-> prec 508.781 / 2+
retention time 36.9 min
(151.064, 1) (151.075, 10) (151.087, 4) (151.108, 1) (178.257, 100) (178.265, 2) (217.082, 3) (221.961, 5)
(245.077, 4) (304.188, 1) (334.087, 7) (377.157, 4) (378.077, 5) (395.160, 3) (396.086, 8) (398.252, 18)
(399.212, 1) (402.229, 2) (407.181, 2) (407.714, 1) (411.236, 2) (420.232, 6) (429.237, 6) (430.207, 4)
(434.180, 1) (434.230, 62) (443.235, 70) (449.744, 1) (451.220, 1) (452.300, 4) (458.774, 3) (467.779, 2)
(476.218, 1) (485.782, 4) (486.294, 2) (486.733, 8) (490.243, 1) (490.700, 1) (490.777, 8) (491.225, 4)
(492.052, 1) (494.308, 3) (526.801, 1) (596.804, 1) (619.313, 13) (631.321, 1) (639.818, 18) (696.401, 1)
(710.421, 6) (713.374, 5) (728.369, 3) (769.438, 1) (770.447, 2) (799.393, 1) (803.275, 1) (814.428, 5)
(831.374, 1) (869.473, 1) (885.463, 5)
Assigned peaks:
- y3, 304.188
- y4, 451.220
- y6, 619.313
- b3, 398.252
- b6, 713.374
- b7, 814.428
- b7^2, 407.714
- b8, 885.463
- b8^2, 443.235
- b8-H2O^2, 434.230
Peptide matches:
1. RQLPAM(ox)TAL: 99%
Modified residues: oxidation on M6; Chemical formula: C43H77N13O13S; Bonds covered: 5 of 8; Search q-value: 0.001; Taxon: Homo sapiens; Order not fixed by the main ion series: R1-L3, P4-A5

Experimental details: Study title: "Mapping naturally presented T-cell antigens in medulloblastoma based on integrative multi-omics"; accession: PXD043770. Species sampled: Homo sapiens. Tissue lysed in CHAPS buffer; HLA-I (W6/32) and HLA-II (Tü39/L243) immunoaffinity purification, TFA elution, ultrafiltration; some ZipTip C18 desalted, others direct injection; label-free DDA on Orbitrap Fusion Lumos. The peptides were measured without protease digestion. Mass spectrometer: Orbitrap Fusion Lumos. Fragmentation method: CID.